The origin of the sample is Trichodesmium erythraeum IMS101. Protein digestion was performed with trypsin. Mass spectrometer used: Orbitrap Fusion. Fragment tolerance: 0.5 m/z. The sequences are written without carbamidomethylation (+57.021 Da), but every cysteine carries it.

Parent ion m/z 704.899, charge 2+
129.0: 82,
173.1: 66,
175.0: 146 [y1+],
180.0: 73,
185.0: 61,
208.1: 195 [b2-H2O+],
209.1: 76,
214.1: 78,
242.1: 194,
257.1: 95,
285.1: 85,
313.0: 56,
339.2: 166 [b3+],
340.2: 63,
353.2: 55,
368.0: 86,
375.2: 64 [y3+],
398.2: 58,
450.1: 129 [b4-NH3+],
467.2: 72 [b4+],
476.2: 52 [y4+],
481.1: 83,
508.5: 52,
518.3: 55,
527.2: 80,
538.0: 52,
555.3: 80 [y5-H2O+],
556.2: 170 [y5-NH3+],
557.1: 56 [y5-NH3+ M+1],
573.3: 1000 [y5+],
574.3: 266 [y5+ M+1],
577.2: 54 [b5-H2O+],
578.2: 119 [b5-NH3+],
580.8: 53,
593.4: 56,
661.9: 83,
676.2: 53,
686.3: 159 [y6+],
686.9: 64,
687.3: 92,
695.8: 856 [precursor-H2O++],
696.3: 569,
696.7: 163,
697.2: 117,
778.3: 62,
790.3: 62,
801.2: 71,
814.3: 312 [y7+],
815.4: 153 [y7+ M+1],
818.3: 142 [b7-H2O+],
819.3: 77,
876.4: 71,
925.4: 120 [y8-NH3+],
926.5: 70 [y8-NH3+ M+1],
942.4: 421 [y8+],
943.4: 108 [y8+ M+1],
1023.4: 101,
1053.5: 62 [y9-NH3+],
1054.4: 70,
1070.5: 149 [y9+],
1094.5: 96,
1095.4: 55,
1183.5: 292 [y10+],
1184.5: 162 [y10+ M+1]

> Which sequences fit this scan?
* QPLQQQIPTSIR: 99%

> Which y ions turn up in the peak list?
y1, y3, y4, y5, y6, y7, y8, y9 and y10.